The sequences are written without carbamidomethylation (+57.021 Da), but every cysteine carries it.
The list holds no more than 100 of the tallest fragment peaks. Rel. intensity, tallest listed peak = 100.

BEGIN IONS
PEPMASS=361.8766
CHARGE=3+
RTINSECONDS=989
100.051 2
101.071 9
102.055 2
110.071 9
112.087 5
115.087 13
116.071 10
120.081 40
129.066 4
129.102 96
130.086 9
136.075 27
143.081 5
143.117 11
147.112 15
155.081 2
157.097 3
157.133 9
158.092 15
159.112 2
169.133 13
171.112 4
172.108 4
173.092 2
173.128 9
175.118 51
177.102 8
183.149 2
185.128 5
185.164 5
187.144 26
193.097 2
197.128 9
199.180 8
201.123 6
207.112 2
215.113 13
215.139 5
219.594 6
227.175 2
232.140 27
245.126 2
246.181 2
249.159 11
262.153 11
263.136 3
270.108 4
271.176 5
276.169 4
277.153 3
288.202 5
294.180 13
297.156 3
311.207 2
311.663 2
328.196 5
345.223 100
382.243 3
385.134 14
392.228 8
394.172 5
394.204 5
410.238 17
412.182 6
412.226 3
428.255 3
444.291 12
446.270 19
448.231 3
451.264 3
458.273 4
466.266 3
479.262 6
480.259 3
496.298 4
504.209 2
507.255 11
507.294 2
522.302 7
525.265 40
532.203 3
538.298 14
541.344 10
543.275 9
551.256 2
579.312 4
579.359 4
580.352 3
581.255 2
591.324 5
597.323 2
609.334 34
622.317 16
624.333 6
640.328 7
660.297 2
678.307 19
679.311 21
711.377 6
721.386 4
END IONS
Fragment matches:
175.118,y1
232.140,y2
345.223,y3
444.291,y4
541.344,y5
271.176,y5++
543.275,b5
640.328,b6
158.092,y1-NH3
215.113,y2-NH3
328.196,y3-NH3
297.156,b3-H2O
410.238,b4-H2O
525.265,b5-H2O
263.136,b5-H2O++
622.317,b6-H2O
311.663,b6-H2O++
721.386,b7-H2O
102.055,a1
112.087,Imm-R-NH3
Assignment: EGKLDPVIGR
Match confidence: highly likely
Chemical formula: C47H82N14O15; Backbone bonds with an ion: 5 of 9; Order not fixed by the main ion series: E1-D5

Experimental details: Sample conditions: organism: Homo sapiens; material: ancient dental calculus; protein fraction: insoluble (GuHCl). Enzyme: trypsin.